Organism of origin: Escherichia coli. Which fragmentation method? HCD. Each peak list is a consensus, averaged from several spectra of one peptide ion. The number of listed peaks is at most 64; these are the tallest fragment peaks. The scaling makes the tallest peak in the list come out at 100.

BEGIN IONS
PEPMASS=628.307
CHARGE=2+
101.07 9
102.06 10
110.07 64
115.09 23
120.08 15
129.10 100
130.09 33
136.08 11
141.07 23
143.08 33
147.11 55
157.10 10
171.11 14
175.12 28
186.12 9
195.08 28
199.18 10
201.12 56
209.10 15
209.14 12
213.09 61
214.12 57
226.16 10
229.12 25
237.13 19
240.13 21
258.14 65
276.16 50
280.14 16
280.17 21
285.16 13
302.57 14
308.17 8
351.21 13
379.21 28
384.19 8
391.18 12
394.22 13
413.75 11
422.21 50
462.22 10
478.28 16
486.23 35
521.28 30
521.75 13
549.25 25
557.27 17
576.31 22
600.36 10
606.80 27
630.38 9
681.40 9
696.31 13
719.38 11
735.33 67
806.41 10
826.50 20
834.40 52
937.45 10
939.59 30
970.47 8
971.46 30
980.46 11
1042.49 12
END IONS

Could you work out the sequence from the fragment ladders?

For the precursor at m/z 628.307 in charge state 2+, the neutral mass is 1254.599 Da.

y ions read from the C-terminal end; the starting point is water plus a proton (19.018):
y1 147.11: +128.09 = K
y2 276.16: +129.05 = E
y3 391.18: +115.02 = D
y4 462.22: +71.04 = A
y5 549.25: +87.03 = S
y6 735.33: +186.08 = W
y7 834.40: +99.07 = V
y8 971.46: +137.06 = H
y9 1042.49: +71.03 = A
Delta mass, final y ion to intact peptide (MH+): 213.12 = possibly G + R, or N + V

b series from the N-terminal end, starting value H+ (1.007):
b 143.08: +142.07 = maybe A + A
b 214.12: +71.04 = A
b 285.16: +71.04 = A
b 422.21: +137.05 = H
b 521.28: +99.07 = V
b 980.46: +459.18 = a gap, not read here
Gap from the last b ion to MH+ - H2O: 257.14 = possibly A + W, or E + K, or R + T

Result: <142.07>AAHVWSADEK, incomplete where a mass is shown.

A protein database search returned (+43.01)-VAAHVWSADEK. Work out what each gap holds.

- (+43.01)-V: calculated 142.074, observed 142.07
The whole peptide comes to 1254.599 Da, against 1254.599 measured.

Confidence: 0.99
Labelled peaks: y1 at 147.11 | y2 at 276.16 | y3 at 391.18 | y4 at 462.22 | y5 at 549.25 | y6 at 735.33 | y7 at 834.40 | y8 at 971.46 | y8++ at 486.23 | y9 at 1042.49 | y9++ at 521.75 | y10++ at 557.27 | b1 at 143.08 | b2 at 214.12 | b3 at 285.16 | b4 at 422.21 | b5 at 521.28 | b9 at 980.46 | y1-H2O at 129.10 | y1-NH3 at 130.09 | y2-H2O at 258.14 | a1 at 115.09 | a2 at 186.12 | a4 at 394.22 | int(AH) at 209.10 | int(HV-CO) at 209.14 | int(HV) at 237.13 | int(AAH) at 280.14 | int(AHV) at 308.17 | int(AAHV) at 379.21 | immonium E at 102.06 | immonium H at 110.07